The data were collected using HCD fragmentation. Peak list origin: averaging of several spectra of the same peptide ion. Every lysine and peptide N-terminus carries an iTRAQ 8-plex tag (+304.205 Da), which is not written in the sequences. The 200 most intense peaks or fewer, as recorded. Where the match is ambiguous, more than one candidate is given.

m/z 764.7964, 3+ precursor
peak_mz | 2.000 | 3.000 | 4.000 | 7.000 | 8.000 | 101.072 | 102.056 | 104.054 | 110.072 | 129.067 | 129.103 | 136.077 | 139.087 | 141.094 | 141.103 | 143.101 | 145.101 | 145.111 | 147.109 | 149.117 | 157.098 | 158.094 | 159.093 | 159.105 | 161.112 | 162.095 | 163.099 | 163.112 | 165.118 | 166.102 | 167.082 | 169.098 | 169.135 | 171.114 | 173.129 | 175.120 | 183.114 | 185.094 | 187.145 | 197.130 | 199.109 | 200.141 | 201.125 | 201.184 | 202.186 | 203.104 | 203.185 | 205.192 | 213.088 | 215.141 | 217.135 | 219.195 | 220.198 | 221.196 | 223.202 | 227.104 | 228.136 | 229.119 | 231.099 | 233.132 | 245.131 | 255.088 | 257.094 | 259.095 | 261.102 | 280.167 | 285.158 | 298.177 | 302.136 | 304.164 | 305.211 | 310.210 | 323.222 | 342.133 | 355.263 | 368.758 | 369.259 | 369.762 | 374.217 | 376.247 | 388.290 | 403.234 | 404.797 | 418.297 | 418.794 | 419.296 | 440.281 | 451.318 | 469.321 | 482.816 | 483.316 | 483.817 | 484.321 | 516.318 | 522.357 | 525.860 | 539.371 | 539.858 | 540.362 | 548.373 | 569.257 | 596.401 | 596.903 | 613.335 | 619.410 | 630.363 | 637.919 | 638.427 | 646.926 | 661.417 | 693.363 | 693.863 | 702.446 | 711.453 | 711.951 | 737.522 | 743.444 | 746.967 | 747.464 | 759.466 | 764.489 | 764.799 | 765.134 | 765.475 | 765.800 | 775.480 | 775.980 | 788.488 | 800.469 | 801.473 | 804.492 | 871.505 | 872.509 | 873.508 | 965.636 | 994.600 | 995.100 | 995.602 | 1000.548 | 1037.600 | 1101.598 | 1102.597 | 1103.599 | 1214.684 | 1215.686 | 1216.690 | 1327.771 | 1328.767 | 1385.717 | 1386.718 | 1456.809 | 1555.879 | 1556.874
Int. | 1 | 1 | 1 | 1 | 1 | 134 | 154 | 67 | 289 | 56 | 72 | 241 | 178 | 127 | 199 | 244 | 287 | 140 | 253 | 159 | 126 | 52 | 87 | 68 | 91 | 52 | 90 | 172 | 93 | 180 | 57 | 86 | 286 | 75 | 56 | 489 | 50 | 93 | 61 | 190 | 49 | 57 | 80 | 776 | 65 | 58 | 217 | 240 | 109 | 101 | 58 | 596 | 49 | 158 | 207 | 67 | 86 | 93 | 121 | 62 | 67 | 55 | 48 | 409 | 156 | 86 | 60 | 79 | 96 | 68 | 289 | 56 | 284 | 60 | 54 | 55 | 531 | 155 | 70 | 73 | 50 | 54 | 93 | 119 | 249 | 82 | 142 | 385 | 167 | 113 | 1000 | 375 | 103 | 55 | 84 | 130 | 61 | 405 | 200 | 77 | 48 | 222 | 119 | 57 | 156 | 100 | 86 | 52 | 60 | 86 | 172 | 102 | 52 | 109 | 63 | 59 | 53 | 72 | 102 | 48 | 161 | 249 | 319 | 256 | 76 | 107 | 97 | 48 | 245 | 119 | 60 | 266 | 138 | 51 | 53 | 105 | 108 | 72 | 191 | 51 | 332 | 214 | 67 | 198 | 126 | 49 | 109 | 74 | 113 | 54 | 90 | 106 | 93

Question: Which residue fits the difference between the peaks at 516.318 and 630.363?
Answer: The spacing comes out at 114.045. That corresponds to asparagine (N), residue mass 114.043.

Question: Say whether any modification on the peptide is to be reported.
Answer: No modifications to list.

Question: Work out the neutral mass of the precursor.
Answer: 2291.367 Da, where the mass equals 3 times (m/z − 1.00728).

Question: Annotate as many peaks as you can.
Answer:
y1	175.12
y2	304.16
y3	403.23
y4	516.32
y5	630.36
y6	743.44
y7	800.47
y8	871.51
y9	1000.55
y10	1101.60
y11	1214.68
y12	1327.77
y13	1456.81
y14	1555.88
b1	737.52
b1²⁺	369.26
b2²⁺	418.79
b3	965.64
b3²⁺	483.32
b4²⁺	539.86
b5²⁺	596.40
b6²⁺	646.93
b7²⁺	711.45
b8²⁺	746.97
b9²⁺	775.48
y1-NH3	158.09
y5-NH3	613.34
b6-H2O²⁺	637.92
b7-H2O²⁺	702.45
p³⁺	764.80
internal-GIN	285.16
internal-TEA	302.14
E immonium	102.06
intact tag	305.21
b1²⁺ M+1	369.76
b2²⁺ M+1	419.30
b3²⁺ M+1	483.82
b3²⁺ M+2	484.32
b4²⁺ M+1	540.36
b5²⁺ M+1	596.90
b6-H2O²⁺ M+1	638.43
b7²⁺ M+1	711.95
b8²⁺ M+1	747.46
p³⁺ M+1	765.13
p³⁺ M+2	765.48
p³⁺ M+3	765.80
b9²⁺ M+1	775.98
y7 M+1	801.47
y8 M+1	872.51
y8 M+2	873.51
y10 M+1	1102.60
y10 M+2	1103.60
y11 M+1	1215.69
y11 M+2	1216.69
y12 M+1	1328.77
y14 M+1	1556.87

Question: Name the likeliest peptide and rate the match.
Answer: KVEILTEAGINIVER (confident)

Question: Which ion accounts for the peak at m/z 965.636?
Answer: m/z 965.636 is assigned as b3, that is, the first 3 residues (KVE), charge 1+.

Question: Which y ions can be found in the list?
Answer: y1, y2, y3, y4, y5, y6, y7, y8, y9, y10, y11, y12, y13 and y14.